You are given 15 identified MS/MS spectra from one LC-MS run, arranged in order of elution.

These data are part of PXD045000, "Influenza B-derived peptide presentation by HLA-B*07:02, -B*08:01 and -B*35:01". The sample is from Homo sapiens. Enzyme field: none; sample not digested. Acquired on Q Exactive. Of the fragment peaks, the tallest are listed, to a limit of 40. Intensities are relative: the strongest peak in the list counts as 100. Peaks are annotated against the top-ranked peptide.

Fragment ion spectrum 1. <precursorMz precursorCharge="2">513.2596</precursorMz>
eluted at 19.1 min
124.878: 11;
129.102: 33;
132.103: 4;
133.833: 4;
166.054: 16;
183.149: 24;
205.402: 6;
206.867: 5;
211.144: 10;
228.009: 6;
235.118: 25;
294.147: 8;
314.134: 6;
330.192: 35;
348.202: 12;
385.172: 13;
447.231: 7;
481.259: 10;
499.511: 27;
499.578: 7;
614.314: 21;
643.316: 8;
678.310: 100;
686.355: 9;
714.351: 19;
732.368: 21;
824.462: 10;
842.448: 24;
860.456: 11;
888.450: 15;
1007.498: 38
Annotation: 166.054 (y1), 294.147 (y2), 678.310 (y6), 888.450 (y8), 235.118 (b2), 348.202 (b3), 732.368 (b7), 860.456 (b8), 614.314 (y6-CH4SO), 330.192 (b3-H2O), 643.316 (b6-H2O), 714.351 (b7-H2O), 842.448 (b8-H2O), 481.259 (p-CH4SO(2+)), 183.149 (int PI-CO), 211.144 (int PI), 314.134 (int PSE), 385.172 (int PSEA)
Candidate: HPIPSEAKM[Oxidation], 99%

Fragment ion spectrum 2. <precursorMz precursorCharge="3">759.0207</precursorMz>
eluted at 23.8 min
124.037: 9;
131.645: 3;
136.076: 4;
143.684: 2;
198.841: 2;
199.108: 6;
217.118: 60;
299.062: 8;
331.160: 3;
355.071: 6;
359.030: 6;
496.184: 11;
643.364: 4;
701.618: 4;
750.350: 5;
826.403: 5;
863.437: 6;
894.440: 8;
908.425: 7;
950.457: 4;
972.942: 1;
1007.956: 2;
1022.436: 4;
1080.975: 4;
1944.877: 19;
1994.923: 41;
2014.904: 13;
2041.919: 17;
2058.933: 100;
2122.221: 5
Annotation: 217.118 (y2), 331.160 (y3), 199.108 (b2), 750.350 (b6), 863.437 (b7), 950.457 (b8), 908.425 (b15(2+)), 1944.877 (b16), 972.942 (b16(2+)), 2058.933 (b17), 1994.923 (b17-CH4SO), 2041.919 (b17-NH3), 136.076 (imm. Y)
Candidate: TPEERHLSKM[Oxidation]QQNGYENPT, 90%

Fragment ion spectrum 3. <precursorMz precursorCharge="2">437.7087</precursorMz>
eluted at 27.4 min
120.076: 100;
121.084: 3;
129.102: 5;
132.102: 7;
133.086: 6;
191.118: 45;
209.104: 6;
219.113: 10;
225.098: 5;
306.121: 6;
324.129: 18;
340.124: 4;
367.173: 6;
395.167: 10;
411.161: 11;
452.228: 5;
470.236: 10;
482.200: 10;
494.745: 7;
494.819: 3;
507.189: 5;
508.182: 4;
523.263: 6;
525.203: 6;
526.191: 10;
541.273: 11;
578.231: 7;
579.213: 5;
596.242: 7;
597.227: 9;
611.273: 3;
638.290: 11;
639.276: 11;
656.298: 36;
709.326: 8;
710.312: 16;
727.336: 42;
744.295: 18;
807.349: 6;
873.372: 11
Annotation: 132.102 (y1), 470.236 (y4), 541.273 (y5), 656.298 (y6), 727.336 (y7), 219.113 (b2), 452.228 (y4-H2O), 523.263 (y5-H2O), 638.290 (y6-H2O), 639.276 (y6-NH3), 709.326 (y7-H2O), 710.312 (y7-NH3), 191.118 (a2), 209.104 (int AH), 225.098 (int HS), 324.129 (int DAH), 395.167 (int ADAH), 411.161 (int DAHS)
Candidate: FADAHSNL, 99%

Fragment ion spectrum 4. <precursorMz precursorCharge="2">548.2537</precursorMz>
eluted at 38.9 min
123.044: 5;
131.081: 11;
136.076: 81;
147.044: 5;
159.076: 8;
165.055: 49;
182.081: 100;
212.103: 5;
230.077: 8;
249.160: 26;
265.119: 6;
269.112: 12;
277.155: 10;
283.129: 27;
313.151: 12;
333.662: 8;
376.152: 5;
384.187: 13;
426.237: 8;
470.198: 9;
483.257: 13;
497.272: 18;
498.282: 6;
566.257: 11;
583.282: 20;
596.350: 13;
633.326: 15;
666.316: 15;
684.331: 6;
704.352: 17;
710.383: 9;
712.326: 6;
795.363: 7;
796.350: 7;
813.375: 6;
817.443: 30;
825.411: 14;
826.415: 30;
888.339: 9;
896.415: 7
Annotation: 182.081 (y1), 283.129 (y2), 212.103 (b2), 470.198 (b5), 583.282 (b6), 684.331 (b7), 813.375 (b8), 265.119 (y2-H2O), 566.257 (b6-NH3), 666.316 (b7-H2O), 795.363 (b8-H2O), 796.350 (b8-NH3), 896.415 (b9-H2O), 136.076 (imm. Y)
Candidate: NPSGNLTETY, 99%
Likely also present: LPSQAVNDSY [z=2] - 269.112 (y2), 426.237 (b4), 497.272 (b5), 710.383 (b7), 825.411 (b8)

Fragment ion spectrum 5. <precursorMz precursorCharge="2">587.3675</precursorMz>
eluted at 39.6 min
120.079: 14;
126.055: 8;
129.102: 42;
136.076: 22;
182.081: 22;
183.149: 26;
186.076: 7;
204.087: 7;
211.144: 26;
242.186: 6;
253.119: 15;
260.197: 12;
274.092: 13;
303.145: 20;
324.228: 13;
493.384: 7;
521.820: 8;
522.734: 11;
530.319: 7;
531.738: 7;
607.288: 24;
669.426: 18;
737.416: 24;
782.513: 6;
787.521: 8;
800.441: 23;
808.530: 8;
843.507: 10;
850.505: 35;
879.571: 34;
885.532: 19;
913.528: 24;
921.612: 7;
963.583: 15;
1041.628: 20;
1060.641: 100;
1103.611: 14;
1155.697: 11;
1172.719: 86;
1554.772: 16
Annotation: 182.081 (y1), 253.119 (y2), 737.416 (y6), 850.505 (y7), 963.583 (y8), 1060.641 (y9), 211.144 (b2), 324.228 (b3), 921.612 (b8), 521.820 (y9-H2O(2+)), 183.149 (a2), 136.076 (imm. Y)
Candidate: LPILKEKVAY, 99%

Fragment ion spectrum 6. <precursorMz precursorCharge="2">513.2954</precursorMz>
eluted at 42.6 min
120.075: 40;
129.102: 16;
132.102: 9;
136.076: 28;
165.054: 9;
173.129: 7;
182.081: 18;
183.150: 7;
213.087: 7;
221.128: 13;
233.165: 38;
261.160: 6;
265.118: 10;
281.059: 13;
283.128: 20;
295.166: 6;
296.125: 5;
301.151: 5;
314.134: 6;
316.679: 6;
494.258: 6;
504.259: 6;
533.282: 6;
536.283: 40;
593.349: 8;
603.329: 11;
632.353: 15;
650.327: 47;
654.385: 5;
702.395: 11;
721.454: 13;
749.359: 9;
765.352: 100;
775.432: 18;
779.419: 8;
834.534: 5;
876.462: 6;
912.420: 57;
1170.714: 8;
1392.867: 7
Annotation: 132.102 (y1), 295.166 (y2), 632.353 (b6), 316.679 (b6(2+)), 876.462 (b8-H2O), 136.076 (imm. Y)
Candidate: VPIGQHVYL, 90%

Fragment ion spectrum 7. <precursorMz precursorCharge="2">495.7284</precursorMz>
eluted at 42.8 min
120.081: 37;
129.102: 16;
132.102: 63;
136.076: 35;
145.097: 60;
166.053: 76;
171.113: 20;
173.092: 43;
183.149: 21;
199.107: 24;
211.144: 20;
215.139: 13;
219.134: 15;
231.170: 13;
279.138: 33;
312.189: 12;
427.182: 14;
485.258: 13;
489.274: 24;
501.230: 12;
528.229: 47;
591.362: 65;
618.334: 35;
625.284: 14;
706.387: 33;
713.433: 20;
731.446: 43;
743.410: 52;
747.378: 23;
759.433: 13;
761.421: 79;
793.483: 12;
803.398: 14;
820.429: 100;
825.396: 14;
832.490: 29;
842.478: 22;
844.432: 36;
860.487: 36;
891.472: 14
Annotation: 132.102 (y1), 219.134 (y2), 199.107 (b2), 528.229 (b5), 625.284 (b6), 825.396 (y8-CH4SO), 171.113 (a2)
Candidate: TPVDDPM[Oxidation]SL, 90%
Likely also present: TPIKAYSVL [z=2] - 231.170 (y2), 312.189 (b3), 761.421 (b7), 793.483 (y7), 860.487 (b8)

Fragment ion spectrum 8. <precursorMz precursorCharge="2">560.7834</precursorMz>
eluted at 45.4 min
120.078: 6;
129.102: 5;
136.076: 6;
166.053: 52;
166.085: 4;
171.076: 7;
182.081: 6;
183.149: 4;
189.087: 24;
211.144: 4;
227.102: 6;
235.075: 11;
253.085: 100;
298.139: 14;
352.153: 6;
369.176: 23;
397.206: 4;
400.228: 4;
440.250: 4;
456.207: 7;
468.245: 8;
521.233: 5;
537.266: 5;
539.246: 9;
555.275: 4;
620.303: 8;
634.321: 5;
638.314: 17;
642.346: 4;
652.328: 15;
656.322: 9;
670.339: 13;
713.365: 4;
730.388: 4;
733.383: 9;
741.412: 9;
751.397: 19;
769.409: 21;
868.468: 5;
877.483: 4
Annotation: 166.053 (y1), 253.085 (y2), 352.153 (y3), 397.206 (b4), 468.245 (b5), 555.275 (b6), 656.322 (b7), 769.409 (b8), 868.468 (b9), 189.087 (y2-CH4SO), 235.075 (y2-H2O), 537.266 (b6-H2O), 638.314 (b7-H2O), 751.397 (b8-H2O), 440.250 (a5), 741.412 (a8), 227.102 (int PE), 298.139 (int PEA), 369.176 (int PEAA), 456.207 (int PEAAS)
Candidate: VPEAASTLVSM[Oxidation], 99%

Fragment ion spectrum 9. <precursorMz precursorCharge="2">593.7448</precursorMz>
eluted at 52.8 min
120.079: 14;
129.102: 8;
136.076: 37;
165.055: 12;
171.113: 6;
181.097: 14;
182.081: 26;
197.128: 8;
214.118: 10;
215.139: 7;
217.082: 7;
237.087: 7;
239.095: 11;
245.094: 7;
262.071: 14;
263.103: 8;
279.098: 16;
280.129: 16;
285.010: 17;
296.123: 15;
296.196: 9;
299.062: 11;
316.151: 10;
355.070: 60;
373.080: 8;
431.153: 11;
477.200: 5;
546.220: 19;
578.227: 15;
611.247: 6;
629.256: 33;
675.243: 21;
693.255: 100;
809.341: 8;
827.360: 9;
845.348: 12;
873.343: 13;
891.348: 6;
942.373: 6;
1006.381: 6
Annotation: 182.081 (y1), 296.123 (y2), 942.373 (y8), 245.094 (b2), 431.153 (b4), 578.227 (b5), 693.255 (b6), 891.348 (b8), 279.098 (y2-NH3), 477.200 (y4-NH3), 181.097 (b2-CH4SO), 629.256 (b6-CH4SO), 675.243 (b6-H2O), 873.343 (b8-H2O), 263.103 (int FD), 546.220 (int PGEFD), 120.079 (imm. F), 136.076 (imm. Y)
Candidate: M[Oxidation]PGEFDPTNY, 98%

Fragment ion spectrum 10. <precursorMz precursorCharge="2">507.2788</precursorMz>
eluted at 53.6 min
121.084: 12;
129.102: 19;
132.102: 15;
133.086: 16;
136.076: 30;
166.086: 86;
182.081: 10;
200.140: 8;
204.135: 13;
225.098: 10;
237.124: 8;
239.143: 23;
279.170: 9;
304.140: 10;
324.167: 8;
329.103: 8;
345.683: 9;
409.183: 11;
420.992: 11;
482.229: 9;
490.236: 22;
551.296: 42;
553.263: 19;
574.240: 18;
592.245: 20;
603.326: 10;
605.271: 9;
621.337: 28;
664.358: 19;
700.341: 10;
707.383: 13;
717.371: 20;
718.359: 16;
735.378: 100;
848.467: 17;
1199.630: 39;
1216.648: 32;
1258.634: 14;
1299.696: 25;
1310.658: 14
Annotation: 166.086 (y1), 279.170 (y2), 409.183 (b4), 621.337 (b6), 735.378 (b7), 848.467 (b8), 304.140 (b3-H2O), 490.236 (b5-H2O), 603.326 (b6-H2O), 717.371 (b7-H2O), 718.359 (b7-NH3), 707.383 (a7), 225.098 (int HS), 324.167 (int HSV)
Candidate: SPHSVINIF, 98%

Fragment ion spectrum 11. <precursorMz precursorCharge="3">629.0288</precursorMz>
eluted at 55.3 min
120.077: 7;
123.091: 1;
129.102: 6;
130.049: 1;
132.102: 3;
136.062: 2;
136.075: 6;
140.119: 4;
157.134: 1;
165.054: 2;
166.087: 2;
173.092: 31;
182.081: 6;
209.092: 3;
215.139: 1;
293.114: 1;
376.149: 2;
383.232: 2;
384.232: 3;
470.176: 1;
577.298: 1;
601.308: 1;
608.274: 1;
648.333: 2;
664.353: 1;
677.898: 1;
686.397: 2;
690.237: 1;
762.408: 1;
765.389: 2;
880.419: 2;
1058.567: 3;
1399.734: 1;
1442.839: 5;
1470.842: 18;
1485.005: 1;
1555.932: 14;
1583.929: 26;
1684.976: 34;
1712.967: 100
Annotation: 173.092 (y2), 215.139 (b2), 686.397 (b12(2+)), 1470.842 (b13), 1583.929 (b14), 1712.967 (b15), 664.353 (y12-NH3(2+)), 1442.839 (a13), 1555.932 (a14), 1684.976 (a15)
Candidate: LTRAVEPLRTFSVLEPG, 90%

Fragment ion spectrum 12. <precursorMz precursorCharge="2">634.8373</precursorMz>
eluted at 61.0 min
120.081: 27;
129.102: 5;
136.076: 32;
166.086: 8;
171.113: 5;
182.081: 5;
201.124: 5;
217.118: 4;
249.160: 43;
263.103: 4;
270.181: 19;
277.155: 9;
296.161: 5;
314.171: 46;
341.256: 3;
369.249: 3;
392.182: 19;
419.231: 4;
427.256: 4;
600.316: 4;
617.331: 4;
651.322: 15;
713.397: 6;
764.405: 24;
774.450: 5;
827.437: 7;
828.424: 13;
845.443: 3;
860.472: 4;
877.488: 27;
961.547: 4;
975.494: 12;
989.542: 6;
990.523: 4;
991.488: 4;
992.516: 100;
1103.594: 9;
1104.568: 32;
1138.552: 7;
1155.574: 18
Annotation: 166.086 (y1), 651.322 (y5), 764.405 (y6), 877.488 (y7), 992.516 (y8), 1155.574 (y9), 277.155 (b2), 392.182 (b3), 774.450 (b6), 989.542 (b8), 1103.594 (b9), 263.103 (y2-NH3), 975.494 (y8-NH3), 1138.552 (y9-NH3), 249.160 (a2), 961.547 (a8), 120.081 (imm. F), 136.076 (imm. Y)
Candidate: LYDLLRNTNF, 99%

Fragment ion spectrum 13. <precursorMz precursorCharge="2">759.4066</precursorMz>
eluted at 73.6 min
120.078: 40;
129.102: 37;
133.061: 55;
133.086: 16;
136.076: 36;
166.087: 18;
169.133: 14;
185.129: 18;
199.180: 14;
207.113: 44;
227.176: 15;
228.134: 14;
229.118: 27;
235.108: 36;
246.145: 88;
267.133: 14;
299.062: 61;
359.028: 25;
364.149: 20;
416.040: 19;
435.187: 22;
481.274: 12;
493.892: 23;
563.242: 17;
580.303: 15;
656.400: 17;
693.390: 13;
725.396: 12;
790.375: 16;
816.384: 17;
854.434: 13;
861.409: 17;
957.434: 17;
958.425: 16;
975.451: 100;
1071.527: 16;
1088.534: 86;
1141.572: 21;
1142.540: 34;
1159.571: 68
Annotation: 133.061 (y1), 246.145 (y2), 235.108 (b2), 364.149 (b3), 435.187 (b4), 563.242 (b5), 790.375 (b8), 861.409 (b9), 975.451 (b10), 1088.534 (b11), 1159.571 (b12), 228.134 (y2-H2O), 229.118 (y2-NH3), 957.434 (b10-H2O), 958.425 (b10-NH3), 1141.572 (b12-H2O), 1142.540 (b12-NH3), 207.113 (a2), 185.129 (int LA), 199.180 (int IL-CO), 227.176 (int IL), 120.078 (imm. F)
Candidate: SFEAQGGLANIAILN, 99%

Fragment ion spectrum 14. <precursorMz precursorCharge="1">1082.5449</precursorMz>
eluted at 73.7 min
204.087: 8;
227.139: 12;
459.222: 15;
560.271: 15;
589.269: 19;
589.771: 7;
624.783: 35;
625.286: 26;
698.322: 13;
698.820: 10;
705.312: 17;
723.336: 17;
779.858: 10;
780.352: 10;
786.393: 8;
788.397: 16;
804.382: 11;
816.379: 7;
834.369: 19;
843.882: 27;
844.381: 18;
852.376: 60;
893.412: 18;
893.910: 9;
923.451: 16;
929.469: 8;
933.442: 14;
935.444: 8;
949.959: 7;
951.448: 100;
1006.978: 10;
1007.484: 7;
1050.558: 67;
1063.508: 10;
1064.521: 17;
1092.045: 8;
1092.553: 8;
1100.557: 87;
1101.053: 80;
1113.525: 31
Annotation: 459.222 (b4), 560.271 (b5), 723.336 (b6), 852.376 (b7), 951.448 (b8), 834.369 (b7-H2O), 933.442 (b8-H2O), 923.451 (a8), 1064.521 (p-H2O), 705.312 (int PDVTYE)
Candidate: FPDVTYEVL, 98%

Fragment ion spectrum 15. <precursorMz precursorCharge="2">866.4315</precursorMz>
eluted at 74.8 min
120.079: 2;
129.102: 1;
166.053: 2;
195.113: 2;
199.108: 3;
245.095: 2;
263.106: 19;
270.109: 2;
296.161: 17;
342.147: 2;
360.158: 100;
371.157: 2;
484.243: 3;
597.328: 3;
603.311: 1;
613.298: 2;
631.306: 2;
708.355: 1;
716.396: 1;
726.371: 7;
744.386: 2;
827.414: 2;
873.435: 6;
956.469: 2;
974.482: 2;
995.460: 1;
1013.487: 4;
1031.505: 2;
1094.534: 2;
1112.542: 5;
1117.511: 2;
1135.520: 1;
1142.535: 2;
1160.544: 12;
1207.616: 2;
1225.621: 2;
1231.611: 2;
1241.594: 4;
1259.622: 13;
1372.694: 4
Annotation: 166.053 (y1), 263.106 (y2), 360.158 (y3), 631.306 (b6), 744.386 (b7), 873.435 (b8), 974.482 (b9), 1031.505 (b10), 1160.544 (b11), 1259.622 (b12), 1372.694 (b13), 199.108 (y2-CH4SO), 245.095 (y2-H2O), 296.161 (y3-CH4SO), 342.147 (y3-H2O), 613.298 (b6-H2O), 956.469 (b9-H2O), 1013.487 (b10-H2O), 1142.535 (b11-H2O), 1241.594 (b12-H2O), 603.311 (a6), 716.396 (a7), 195.113 (int PP), 270.109 (int PGD), 371.157 (int PGDT), 484.243 (int PGDTI), 120.079 (imm. F)
Candidate: FPGDTILETGEVIPPM[Oxidation], 99%